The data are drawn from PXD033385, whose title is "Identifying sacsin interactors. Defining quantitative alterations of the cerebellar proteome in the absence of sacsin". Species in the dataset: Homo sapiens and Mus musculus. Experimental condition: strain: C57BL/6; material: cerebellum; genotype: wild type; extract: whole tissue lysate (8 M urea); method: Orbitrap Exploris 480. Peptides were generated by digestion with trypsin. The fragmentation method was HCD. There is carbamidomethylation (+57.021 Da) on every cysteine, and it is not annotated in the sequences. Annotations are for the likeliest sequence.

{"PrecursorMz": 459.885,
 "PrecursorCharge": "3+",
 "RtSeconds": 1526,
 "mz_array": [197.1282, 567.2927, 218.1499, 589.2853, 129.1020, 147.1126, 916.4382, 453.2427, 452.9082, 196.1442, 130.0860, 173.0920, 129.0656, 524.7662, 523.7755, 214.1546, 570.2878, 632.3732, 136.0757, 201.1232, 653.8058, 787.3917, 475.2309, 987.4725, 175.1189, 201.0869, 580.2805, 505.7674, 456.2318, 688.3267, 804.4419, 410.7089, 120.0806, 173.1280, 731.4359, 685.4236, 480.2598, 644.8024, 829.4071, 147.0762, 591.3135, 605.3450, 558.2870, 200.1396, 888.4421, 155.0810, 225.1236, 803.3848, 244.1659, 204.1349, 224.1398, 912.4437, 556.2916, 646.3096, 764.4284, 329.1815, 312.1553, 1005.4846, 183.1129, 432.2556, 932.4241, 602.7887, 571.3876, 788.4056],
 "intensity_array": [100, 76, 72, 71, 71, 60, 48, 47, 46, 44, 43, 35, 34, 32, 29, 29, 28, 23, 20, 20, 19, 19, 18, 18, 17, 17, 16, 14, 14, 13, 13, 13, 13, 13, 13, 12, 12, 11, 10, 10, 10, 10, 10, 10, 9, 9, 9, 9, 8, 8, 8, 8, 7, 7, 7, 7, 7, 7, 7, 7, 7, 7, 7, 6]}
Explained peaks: 136.0757 [Y immonium], 173.0920 [a2], 175.1189 [y1], 201.0869 [b2], 410.7089 [y5++], 475.2309 [y6++], 524.7662 [y7++], 580.2805 [y8-H2O++], 589.2853 [y8++], 644.8024 [y9-H2O++], 653.8058 [y9++], 803.3848 [y5-NH3], 932.4241 [y6-NH3]
Candidate sequences:
1. AEEVEYYYRR (prob. 99%)
Mods: none
Elemental formula: C62H88N16O20
Bonds covered: 6 of 9
Precursor neutral mass: 1376.633 Da
Order taken from the database: Y6-R9